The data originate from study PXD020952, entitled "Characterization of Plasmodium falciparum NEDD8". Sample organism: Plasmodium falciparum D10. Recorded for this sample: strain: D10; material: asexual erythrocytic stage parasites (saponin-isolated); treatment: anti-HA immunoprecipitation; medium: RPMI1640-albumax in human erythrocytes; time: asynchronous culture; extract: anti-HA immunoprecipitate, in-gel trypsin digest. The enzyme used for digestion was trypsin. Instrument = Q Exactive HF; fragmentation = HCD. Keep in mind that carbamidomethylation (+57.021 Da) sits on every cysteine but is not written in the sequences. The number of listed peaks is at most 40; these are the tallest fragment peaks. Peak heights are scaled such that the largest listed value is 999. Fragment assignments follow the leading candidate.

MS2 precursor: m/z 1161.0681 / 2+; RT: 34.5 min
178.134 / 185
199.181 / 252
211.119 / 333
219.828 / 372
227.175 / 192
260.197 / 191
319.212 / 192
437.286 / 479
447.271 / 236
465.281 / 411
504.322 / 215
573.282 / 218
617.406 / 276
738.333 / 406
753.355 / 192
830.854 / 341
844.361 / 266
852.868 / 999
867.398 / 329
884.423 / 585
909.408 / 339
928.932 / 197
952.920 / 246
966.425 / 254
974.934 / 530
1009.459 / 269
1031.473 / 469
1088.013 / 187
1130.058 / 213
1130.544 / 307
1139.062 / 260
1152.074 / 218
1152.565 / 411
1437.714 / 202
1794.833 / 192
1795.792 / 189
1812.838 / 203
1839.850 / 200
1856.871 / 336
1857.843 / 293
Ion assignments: y2 +IK 260.197 | y4 +ML 504.322 | y5 +I 617.406 | y7 +ND[+37.9469] 884.423 | y16 1856.871 | y16²⁺ 928.932 | b2 +II 227.175 | b4 +TH 465.281 | b13 1437.714 | b15²⁺ +ND[+37.9469] 852.868 | b16²⁺ +I 909.408 | b17²⁺ +M 974.934 | b18²⁺ +L 1031.473 | b19²⁺ +I 1088.013 | y6-NH3 753.355 | y7-NH3 867.398 | b4-H2O 447.271 | b15-NH3²⁺ 844.361 | b17-NH3²⁺ 966.425 | a2 199.181 | a4 437.286 | prec-H2O²⁺ 1152.074 | prec-NH3²⁺ 1152.565
Matches: {"IITHPNFNGNTLDNDIMLIK, carrying a calcium ion in place of two protons (+37.947 Da) at an undetermined site": "40%"}
Observed mass: 2320.122 Da